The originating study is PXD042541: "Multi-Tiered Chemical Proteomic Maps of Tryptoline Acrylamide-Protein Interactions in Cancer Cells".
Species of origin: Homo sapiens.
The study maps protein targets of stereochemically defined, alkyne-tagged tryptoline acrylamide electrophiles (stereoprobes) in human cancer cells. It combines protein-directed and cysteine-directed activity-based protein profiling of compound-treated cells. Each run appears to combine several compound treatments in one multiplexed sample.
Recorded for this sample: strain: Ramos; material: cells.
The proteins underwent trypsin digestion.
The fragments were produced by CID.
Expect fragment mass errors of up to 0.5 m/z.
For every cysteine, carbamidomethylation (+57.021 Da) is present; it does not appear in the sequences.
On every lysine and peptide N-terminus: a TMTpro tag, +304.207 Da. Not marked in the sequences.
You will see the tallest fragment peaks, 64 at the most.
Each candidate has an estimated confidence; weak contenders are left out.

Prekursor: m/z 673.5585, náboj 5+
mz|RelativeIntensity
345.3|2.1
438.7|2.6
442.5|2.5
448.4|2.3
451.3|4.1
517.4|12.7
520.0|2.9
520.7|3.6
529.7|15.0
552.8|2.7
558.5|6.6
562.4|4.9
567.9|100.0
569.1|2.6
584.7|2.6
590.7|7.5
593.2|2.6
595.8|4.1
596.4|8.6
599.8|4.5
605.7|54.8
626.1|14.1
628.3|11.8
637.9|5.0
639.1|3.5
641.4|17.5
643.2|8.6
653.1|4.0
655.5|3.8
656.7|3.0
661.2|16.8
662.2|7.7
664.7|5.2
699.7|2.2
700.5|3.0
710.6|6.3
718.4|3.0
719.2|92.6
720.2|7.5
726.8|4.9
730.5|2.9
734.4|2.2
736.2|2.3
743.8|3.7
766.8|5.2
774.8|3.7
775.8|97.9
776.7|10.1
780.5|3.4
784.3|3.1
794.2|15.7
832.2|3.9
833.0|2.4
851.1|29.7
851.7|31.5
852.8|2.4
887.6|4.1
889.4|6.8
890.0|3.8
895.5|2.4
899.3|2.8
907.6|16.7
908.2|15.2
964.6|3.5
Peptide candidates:
* HLEIFHTEFQN[Deamidated]LLDADKNEDLGR | 0.30
* HLEIFHTEFQNLLDADKN[Deamidated]EDLGR | 0.30
* HLEIFHTEFQ[Deamidated]NLLDADKNEDLGR | 0.10
* HLEIFHTEFQNLLDADKNEDLGR via the M+1 peak | 0.10
Protein: Cullin-1 (CUL1, Q13616)
Location: 299-321
Observed mass: 3362.756 Da
What each peak is (top candidate):
* 345.3 = y3
* 626.1 = y8++
* 661.2 = y9++
* 719.2 = y10++
* 775.8 = y11++
* 517.4 = y11+++
* 794.2 = b10++
* 851.7 = b11++
* 567.9 = b11+++
* 908.2 = b12++
* 605.7 = b12+++